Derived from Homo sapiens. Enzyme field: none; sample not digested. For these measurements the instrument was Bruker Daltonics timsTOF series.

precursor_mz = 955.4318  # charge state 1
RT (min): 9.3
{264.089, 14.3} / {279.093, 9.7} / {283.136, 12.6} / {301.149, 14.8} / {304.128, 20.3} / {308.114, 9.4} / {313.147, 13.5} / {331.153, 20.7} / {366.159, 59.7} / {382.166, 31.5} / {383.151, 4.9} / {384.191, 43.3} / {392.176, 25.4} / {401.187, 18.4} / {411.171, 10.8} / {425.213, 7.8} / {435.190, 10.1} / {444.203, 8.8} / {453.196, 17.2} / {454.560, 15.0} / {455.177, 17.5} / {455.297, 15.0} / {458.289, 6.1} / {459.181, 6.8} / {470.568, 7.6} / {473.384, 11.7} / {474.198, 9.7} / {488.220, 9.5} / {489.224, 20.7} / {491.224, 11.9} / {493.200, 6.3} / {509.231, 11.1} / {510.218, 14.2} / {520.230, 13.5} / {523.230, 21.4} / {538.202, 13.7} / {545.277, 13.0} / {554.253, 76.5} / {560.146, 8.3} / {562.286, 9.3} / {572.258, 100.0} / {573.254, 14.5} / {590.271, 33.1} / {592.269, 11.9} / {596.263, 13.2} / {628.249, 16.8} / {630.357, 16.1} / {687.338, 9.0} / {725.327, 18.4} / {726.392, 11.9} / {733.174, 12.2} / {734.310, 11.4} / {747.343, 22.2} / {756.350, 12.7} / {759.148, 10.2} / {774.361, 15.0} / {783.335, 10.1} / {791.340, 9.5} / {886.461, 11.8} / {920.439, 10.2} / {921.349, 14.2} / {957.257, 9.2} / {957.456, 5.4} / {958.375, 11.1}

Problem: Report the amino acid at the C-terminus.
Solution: Tyrosine, symbol Y.

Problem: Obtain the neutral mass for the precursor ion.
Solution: 954.425 Da = 1 × (m/z − 1.00728).

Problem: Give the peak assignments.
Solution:
ion	m/z
y3	366.159
y5	554.253
y7	783.335
b3	301.149
b5	489.224
b6	590.271
b7	687.338
b8	774.361
b4-H2O	384.191
b6-H2O	572.258
b6-NH3	573.254
b8-H2O	756.350
a6	562.286
TQT-H2O internal	313.147
TQT internal	331.153

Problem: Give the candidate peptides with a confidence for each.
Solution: ATQTSTPSY 99%

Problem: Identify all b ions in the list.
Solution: b3, b5, b6, b7 and b8.

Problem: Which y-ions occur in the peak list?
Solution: y3, y5 and y7.

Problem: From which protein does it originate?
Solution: High affinity immunoglobulin gamma Fc receptor I (FCGR1A, P12314), residues 62 to 70 (not unique: other genes encoding it, 1).